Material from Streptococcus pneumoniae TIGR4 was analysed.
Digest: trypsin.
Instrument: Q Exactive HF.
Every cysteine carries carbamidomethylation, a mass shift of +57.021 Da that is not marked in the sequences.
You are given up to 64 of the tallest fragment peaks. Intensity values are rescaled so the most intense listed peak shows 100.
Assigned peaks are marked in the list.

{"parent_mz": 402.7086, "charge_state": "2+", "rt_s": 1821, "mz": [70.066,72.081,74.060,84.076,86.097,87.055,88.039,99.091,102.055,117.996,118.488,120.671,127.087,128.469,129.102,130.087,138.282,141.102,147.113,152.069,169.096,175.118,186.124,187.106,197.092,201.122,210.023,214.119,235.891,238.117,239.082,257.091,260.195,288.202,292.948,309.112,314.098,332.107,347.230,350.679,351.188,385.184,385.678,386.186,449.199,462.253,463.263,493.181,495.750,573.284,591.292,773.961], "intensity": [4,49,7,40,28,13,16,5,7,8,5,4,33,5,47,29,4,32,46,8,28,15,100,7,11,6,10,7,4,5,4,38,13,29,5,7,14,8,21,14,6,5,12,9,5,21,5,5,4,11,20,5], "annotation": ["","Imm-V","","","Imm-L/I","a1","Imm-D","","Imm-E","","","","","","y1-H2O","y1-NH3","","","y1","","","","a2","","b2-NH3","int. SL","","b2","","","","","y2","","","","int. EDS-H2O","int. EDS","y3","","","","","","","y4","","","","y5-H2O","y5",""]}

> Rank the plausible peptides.
NVEDSLK - 99%

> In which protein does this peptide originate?
Phosphate transport system permease protein PstA (SP_1398, A0A0H2UQJ8), residues 151 to 157.

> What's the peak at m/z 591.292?
m/z 591.292 is assigned as y5, that is, the last 5 residues (EDSLK), charge 1+.